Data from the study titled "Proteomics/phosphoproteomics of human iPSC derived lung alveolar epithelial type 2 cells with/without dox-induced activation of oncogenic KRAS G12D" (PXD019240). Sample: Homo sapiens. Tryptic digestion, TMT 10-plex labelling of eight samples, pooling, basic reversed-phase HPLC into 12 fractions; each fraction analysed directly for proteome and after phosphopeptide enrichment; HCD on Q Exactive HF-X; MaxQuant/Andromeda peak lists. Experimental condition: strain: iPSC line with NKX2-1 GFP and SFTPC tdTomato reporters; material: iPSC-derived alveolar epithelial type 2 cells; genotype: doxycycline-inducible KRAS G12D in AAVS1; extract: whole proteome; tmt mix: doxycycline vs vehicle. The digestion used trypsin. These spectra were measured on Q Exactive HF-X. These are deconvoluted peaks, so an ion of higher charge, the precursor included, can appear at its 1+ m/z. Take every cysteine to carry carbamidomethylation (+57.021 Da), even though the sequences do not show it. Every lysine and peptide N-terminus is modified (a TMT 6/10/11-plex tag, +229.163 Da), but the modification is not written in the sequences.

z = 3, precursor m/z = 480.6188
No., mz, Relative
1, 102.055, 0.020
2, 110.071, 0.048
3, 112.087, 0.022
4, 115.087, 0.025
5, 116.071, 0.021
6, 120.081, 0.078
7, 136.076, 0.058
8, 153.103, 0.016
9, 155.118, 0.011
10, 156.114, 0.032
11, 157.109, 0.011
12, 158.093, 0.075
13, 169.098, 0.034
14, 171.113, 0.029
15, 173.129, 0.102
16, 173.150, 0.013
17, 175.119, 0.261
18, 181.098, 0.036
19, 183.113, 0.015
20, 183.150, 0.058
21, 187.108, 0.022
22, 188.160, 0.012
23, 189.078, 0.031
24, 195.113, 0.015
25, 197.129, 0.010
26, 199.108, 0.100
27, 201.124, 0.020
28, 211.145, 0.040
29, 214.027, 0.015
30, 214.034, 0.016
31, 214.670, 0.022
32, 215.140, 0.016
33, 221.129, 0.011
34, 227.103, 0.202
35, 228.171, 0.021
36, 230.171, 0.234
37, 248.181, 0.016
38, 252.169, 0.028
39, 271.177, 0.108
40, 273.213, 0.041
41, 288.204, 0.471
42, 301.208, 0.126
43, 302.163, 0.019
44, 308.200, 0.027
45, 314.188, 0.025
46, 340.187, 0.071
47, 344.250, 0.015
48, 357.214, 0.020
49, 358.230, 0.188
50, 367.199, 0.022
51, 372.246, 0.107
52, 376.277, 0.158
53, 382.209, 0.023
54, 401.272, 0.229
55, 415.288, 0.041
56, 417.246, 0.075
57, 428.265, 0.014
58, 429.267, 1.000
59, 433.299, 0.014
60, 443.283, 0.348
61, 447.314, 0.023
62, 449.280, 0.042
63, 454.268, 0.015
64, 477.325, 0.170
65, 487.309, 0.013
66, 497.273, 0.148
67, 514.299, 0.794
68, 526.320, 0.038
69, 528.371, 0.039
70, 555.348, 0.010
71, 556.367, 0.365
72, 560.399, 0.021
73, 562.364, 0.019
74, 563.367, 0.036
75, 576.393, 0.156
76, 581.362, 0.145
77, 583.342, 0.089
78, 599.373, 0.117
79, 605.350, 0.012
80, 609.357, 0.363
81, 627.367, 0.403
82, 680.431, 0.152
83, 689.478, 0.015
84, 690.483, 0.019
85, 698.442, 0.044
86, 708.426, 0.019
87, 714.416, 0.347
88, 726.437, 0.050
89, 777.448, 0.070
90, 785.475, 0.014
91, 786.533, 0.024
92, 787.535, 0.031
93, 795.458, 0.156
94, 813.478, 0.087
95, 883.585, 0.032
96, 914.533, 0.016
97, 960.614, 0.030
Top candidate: AGAPTVSLPELR
Match probability: 99%
Modified residues: only the fixed ones
Molecular formula: C61[13C]4H111N16[15N]O19
Mass error: -0.1 ppm
Matched intensity: 67%
From protein: Thiosulfate:glutathione sulfurtransferase (TSTD1, Q8NFU3)
Taxon: Homo sapiens
Measured neutral mass: 1438.835 Da
Ions assigned:
ion	m/z
b3	429.267
y4	514.299
y2	288.204
b5	627.367
b5-H2O	609.357
y6	714.416
y1	175.119
intact tag	230.171
a3	401.272
int. PE	227.103
b2	358.230
b7-H2O	795.458
y4-NH3	497.273
b1	301.208
a5	599.373
y2-NH3	271.177
int. TV-CO	173.129
int. PT	199.108
y1-NH3	158.093
y3	417.246
int. LPE	340.187
int. LP-CO	183.150
b6	726.437
a6	698.442
a1	273.213
int. LP	211.145
b4	526.320
int. PT-H2O	181.098
int. AP	169.098
int. PT-CO	171.113
imm. R-NH3	112.087
int. VS	187.108
int. TV	201.124
imm. E	102.055
b6-H2O	708.426
y8	914.533
int. TV-H2O	183.113
y1-H2O	157.109